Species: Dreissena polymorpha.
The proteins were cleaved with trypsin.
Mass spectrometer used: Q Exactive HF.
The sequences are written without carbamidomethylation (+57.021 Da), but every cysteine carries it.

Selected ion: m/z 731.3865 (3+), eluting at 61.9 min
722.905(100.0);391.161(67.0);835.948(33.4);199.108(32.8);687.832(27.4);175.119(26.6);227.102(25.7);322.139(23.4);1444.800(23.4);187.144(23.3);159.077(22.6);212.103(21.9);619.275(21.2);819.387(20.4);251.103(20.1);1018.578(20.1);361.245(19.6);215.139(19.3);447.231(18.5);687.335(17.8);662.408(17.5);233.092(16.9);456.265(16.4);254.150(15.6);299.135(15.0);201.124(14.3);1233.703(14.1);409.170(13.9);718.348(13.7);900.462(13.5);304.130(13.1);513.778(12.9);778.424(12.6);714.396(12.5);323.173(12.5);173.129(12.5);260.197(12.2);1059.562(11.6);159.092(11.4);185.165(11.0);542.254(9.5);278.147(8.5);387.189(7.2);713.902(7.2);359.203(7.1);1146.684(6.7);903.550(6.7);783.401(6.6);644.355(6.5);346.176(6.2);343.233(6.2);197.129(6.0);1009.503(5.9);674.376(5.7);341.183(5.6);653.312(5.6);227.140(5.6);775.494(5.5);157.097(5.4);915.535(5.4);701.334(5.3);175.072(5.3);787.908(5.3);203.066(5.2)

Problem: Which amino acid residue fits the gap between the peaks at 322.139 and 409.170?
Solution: A difference of 87.031 is observed; it matches serine (S), residue mass 87.032.

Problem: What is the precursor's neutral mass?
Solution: 2191.138 Da [(m/z − 1.00728) × 3].

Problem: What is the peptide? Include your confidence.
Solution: SAYSIPEPNSKDQISTLTLK - 99%

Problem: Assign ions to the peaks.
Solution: b2 159.077 | SI-28 internal 173.129 | TL-28 internal 187.144 | TL-18 internal 197.129 | PE-28 internal 199.108 | SI internal 201.124 | PN internal 212.103 | TL internal 215.139 | PE internal 227.102 | YS-18 internal 233.092 | YS internal 251.103 | y2 260.197 | PNS internal 299.135 | b3-18 304.130 | b3 322.139 | y3-18 343.233 | y3 361.245 | b4-18 391.161 | b4 409.170 | PNSKD internal 542.254 | y6 662.408 | y12^2 674.376 | y13-18^2 713.902 | y13-17^2 714.396 | y13^2 722.905 | y7 775.494 | y14-18^2 778.424 | y15^2 835.948 | y8 903.550 | y9 1018.578 | y10 1146.684 | y11 1233.703 | y13 1444.800

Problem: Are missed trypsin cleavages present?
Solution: missed=1; after K11.

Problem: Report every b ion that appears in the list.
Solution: b2, b3 and b4.